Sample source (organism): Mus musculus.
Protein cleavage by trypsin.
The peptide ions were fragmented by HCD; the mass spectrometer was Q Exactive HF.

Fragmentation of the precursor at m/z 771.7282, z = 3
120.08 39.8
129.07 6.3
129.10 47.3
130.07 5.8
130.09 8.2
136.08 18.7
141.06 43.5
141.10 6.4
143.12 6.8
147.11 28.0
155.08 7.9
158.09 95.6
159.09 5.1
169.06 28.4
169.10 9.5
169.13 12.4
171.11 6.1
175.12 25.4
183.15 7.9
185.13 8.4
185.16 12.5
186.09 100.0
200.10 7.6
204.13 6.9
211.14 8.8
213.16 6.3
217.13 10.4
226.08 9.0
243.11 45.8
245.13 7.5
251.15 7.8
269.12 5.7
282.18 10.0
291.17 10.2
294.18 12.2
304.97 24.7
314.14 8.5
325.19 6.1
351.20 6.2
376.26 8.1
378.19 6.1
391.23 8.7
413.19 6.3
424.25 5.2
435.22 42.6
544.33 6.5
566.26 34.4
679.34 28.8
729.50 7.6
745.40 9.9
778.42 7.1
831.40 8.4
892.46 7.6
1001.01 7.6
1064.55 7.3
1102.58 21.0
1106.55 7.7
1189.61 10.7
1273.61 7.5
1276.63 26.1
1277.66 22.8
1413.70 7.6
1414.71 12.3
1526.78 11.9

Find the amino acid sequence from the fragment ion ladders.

From precursor m/z 771.7282 and charge 3+, the neutral mass comes to 2312.163 Da.

Series: y; read from: C-terminus; start: water plus a proton (19.018):
y1 147.11: +128.09 = K
y2 204.13: +57.02 = G
y3 291.17: +87.04 = S
y4 378.19: +87.02 = S
y5 435.22: +57.03 = G
y6 566.26: +131.04 = M
y7 679.34: +113.08 = L/I
y8 778.42: +99.08 = V
y9 892.46: +114.04 = N
y11 1102.58: +210.12 = a gap that fits L/I + P (order open)
y12 1189.61: +87.03 = S
y13 1276.63: +87.02 = S
y14 1413.70: +137.07 = H
y15 1526.78: +113.08 = L/I
Step from the last y ion to MH+: 786.39 = a gap, not read here

We read the b series from the N-terminus, starting from a proton (1.007):
b2 186.09: +185.08 = a gap that fits A + N, or G + Q (order open)
b3 243.11: +57.02 = G
b4 314.14: +71.03 = A

Given the precursor mass, the b ion at 314.14 and the y ion at 1526.78 break bonds that are 473.26 apart: a gap, not read here

Reading, N- to C-terminus: <185.08>GA<473.26>LHSS<210.12>NVLMGSSGK (unresolved stretches are given as masses). Each L may be isoleucine.

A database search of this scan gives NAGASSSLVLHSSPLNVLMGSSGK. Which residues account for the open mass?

The gap of 185.08 is NA, calculated 185.080.
The gap of 473.26 is SSSLV, calculated 473.249.
The gap of 210.12 is PL, calculated 210.137.
Peptide mass: 2312.179 Da (calculated).

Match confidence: secure
Peak identities:
129.07 → internal AG
129.10 → y1-H2O
130.09 → y1-NH3
147.11 → y1
158.09 → a2
169.06 → b2-NH3
183.15 → internal PL-CO
185.16 → internal LV-CO
186.09 → b2
200.10 → internal AGA
204.13 → y2
211.14 → internal PL
213.16 → internal LV
217.13 → internal LM-CO
226.08 → b3-NH3
243.11 → b3
245.13 → internal LM
251.15 → internal LH
291.17 → y3
314.14 → b4
325.19 → internal PLN
378.19 → y4
424.25 → internal PLNV
435.22 → y5
566.26 → y6
679.34 → y7
778.42 → y8
892.46 → y9
1064.55 → y22^2
1102.58 → y11
1106.55 → b12-H2O
1189.61 → y12
1276.63 → y13
1413.70 → y14
1414.71 → y14 isotope
1526.78 → y15